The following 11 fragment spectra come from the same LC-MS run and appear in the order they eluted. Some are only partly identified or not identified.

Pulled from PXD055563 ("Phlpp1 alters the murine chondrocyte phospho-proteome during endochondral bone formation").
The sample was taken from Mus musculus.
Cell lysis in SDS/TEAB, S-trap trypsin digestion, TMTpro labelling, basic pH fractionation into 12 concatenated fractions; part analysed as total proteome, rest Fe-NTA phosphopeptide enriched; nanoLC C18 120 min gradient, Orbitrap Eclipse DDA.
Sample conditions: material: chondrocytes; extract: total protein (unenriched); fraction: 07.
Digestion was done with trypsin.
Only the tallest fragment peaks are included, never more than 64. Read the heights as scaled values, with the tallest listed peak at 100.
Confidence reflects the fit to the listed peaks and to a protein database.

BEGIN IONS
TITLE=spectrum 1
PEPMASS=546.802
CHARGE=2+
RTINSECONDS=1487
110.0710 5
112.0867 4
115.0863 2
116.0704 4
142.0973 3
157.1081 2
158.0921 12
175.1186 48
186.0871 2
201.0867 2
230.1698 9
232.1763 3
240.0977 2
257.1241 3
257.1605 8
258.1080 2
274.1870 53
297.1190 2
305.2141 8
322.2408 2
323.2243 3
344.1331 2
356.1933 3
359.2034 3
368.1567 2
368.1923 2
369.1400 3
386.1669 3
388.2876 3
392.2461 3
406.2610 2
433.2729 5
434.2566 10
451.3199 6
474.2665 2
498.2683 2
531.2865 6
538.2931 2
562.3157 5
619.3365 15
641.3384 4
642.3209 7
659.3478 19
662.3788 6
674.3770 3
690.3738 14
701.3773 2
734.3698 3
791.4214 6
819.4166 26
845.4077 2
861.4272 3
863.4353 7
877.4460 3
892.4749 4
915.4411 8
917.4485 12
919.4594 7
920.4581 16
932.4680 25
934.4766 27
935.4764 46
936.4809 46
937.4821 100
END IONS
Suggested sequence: (+304.21)-EQGAEVR
Estimated confidence: 90%
Molecular formula: C39[13C]7H78N12[15N]2O16; Backbone bonds with an ion: 6 of 6; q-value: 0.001; Stretches of unproven order: none
Annotation:
m/z 112.09: immonium R-NH3
m/z 157.11: y1-H2O
m/z 158.09: y1-NH3
m/z 175.12: y1
m/z 240.10: internal GAE-H2O
m/z 257.12: internal QGA
m/z 257.16: y2-NH3
m/z 258.11: internal GAE
m/z 274.19: y2
m/z 305.21: tag ion
m/z 386.17: internal QGAE
m/z 406.26: a1
m/z 434.26: b1
m/z 474.27: y4
m/z 531.29: y5
m/z 538.29: parent-NH3++
m/z 562.32: b2
m/z 619.34: b3
m/z 641.34: y6-H2O
m/z 642.32: y6-NH3
m/z 659.35: y6
m/z 662.38: a4
m/z 690.37: b4
m/z 791.42: a5
m/z 819.42: b5

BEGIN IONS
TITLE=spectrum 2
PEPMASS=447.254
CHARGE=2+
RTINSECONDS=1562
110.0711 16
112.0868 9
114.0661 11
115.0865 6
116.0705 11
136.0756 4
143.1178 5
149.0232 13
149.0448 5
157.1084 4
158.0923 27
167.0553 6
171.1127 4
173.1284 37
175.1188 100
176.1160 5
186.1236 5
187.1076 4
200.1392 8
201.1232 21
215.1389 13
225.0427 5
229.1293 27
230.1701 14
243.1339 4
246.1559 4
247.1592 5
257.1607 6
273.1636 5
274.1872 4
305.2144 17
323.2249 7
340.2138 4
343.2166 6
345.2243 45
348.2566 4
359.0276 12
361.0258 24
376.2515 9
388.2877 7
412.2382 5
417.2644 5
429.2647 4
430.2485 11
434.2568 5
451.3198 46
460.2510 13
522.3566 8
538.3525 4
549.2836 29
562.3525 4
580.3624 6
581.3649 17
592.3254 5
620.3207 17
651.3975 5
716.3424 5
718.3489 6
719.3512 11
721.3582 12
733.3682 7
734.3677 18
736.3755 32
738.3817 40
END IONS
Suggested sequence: no reliable match

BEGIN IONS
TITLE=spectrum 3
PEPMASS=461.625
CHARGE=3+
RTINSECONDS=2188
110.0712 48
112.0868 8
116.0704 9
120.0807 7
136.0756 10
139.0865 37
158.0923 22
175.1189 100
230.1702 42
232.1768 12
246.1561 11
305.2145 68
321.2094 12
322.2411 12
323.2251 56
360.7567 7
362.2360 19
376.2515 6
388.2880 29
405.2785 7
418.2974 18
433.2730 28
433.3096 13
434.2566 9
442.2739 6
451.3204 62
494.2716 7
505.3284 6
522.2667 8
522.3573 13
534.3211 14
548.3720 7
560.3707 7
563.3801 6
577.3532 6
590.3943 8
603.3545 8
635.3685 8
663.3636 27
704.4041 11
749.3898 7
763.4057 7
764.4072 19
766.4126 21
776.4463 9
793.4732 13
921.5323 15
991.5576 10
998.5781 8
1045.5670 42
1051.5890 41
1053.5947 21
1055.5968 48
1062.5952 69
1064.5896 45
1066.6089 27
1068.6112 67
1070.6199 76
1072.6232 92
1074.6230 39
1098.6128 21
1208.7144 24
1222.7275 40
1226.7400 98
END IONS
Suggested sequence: (+304.21)-AGTEK(+304.21)LR
Estimated confidence: 45%
Annotation:
m/z 112.09: immonium R-NH3
m/z 158.09: y1-NH3
m/z 175.12: y1
m/z 305.21: tag ion
m/z 360.76: y3++
m/z 376.25: b1
m/z 405.28: a2
m/z 433.27: b2
m/z 534.32: b3
m/z 635.37: a4
m/z 663.36: b4

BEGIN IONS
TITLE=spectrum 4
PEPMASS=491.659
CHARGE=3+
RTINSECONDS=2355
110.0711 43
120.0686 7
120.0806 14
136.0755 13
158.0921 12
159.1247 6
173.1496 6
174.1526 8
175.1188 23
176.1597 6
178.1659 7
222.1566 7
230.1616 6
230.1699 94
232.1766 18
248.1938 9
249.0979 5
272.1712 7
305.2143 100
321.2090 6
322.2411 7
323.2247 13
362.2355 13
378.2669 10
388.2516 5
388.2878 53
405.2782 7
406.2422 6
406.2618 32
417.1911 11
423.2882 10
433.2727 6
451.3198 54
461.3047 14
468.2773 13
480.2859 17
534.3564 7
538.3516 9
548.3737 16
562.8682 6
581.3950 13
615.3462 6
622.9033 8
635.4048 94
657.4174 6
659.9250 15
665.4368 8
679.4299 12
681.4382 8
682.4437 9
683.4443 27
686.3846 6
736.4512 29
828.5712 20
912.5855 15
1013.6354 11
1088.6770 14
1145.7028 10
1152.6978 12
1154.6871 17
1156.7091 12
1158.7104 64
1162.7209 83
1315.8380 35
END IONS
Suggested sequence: unidentified

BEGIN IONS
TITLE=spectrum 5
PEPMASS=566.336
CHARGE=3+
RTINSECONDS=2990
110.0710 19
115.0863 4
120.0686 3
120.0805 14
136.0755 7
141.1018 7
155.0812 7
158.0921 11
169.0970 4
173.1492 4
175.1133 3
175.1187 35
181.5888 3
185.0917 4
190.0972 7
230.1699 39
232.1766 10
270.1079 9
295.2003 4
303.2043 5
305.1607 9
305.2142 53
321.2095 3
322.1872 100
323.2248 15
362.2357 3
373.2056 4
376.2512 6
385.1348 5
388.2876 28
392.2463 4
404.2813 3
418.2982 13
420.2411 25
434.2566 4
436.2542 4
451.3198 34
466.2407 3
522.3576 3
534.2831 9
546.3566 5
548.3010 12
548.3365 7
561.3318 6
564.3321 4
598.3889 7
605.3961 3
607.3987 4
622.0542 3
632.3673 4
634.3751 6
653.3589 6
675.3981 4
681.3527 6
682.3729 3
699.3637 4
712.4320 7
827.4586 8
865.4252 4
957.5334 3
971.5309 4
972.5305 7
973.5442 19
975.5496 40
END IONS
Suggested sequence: no confident match

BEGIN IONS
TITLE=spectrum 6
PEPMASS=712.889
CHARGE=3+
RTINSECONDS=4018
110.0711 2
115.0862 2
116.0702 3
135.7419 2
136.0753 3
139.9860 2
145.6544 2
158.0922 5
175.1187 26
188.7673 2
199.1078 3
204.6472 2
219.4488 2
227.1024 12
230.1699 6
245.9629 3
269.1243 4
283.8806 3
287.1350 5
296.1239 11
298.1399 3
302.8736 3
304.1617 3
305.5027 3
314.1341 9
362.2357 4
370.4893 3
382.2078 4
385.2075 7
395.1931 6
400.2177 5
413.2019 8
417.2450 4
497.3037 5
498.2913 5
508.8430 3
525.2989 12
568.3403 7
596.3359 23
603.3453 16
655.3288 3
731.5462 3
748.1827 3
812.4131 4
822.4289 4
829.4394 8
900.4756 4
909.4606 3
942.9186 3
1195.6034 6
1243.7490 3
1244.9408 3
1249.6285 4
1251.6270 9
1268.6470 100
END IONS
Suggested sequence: none found
Part of the spectrum fits: (+304.21)-GYAPESVLER [z=2] - y1 175.12, y2 304.16, y3 417.25, b2 525.30, b3 596.34, y5 603.35, b5 822.43, y7 829.44, y8 900.48, b6 909.46

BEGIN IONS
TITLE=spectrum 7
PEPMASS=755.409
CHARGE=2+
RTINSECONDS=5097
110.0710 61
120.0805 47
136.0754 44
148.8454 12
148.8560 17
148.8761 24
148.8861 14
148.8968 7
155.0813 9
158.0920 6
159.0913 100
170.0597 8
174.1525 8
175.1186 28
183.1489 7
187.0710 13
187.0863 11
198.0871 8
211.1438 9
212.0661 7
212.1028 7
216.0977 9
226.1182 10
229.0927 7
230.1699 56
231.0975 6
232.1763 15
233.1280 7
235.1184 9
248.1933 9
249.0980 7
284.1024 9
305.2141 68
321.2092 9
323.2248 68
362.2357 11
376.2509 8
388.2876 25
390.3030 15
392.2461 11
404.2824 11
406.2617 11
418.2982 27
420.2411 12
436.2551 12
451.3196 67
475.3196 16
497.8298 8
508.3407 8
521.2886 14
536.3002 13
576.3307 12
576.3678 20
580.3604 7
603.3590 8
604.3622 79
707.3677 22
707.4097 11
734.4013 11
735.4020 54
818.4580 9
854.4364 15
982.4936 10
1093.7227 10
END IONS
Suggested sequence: no peptide assigned

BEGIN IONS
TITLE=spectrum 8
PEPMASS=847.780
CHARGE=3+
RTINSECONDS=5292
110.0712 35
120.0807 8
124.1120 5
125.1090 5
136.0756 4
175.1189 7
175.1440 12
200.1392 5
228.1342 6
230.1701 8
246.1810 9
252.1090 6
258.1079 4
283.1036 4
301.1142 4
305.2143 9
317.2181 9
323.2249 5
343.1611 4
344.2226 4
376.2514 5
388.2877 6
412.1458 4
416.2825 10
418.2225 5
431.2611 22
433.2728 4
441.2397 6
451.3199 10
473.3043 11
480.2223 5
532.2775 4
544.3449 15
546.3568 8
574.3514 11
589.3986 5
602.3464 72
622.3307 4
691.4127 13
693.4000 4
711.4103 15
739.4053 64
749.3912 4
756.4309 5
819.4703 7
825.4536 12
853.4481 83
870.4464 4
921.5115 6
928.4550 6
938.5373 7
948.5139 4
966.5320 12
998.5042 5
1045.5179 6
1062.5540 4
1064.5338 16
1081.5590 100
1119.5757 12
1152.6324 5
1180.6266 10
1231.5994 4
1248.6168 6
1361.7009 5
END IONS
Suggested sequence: not identified

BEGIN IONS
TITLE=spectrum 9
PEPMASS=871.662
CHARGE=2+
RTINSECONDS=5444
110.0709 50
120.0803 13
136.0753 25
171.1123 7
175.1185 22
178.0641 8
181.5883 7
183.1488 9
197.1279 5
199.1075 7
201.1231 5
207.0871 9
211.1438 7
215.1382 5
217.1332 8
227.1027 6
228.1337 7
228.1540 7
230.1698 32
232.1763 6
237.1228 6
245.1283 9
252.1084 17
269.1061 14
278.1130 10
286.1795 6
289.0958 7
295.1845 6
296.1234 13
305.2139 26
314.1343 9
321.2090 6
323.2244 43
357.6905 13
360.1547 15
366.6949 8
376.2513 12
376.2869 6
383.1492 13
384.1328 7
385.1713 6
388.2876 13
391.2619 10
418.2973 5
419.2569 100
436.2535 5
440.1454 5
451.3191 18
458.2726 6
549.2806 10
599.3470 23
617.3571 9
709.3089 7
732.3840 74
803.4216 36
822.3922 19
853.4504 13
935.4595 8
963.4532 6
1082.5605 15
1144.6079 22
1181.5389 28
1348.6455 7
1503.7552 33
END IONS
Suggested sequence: not identified

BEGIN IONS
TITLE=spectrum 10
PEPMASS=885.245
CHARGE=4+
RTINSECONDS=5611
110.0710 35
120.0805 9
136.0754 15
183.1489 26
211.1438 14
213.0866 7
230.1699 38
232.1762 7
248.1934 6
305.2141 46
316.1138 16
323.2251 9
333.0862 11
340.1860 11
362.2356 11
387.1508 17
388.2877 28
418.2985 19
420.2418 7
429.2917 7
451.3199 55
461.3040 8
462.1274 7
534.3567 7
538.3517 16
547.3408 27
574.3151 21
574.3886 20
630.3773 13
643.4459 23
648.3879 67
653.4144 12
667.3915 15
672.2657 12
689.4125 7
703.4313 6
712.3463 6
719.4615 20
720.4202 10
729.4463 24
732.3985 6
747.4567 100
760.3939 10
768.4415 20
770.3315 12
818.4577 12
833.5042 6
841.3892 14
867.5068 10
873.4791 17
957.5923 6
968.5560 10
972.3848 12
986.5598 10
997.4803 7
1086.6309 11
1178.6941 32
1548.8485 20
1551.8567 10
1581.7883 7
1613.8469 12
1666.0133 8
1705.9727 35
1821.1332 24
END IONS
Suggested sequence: no confident match

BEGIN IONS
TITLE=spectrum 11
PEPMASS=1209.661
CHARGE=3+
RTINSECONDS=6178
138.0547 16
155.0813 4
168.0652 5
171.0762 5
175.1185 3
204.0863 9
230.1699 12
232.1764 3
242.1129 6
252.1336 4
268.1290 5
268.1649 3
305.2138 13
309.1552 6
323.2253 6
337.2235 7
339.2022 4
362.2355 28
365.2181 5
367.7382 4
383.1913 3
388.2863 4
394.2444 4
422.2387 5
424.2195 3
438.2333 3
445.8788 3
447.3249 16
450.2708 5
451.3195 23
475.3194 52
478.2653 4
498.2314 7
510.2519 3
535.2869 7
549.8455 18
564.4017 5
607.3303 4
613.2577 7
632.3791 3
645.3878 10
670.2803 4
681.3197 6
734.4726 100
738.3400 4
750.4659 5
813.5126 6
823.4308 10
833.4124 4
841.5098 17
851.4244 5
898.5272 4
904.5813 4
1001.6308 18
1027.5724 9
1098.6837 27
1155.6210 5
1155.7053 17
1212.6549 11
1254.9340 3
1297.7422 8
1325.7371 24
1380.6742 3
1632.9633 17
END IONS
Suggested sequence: unknown